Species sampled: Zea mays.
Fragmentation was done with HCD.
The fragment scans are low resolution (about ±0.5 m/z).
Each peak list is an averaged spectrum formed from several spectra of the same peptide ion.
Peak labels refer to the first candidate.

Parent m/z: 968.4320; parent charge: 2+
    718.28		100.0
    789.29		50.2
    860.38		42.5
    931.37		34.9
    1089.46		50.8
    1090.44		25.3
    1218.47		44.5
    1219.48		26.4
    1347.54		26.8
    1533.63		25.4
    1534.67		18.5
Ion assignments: [(789.29, "y7"), (860.38, "y8 +A"), (931.37, "y9 +A"), (1089.46, "y11 +AS"), (1218.47, "y12 +E"), (1347.54, "y13 +E"), (1533.63, "y15 +GE"), (718.28, "y6 or b7"), (1090.44, "y11 13C"), (1219.48, "y12 13C"), (1534.67, "y15 13C")]
Putative IDs:
#1 APSFGEEEASAAAPTESER	probable, 90%
Mods: none
Formula: C80H122N22O34
Theoretical neutral mass: 1934.8494 Da
Share of listed intensity explained: 100%
Cleavages seen: 7 of 18
Order taken from the database: A1-F4, G5-E6, A9-S10, A13-R19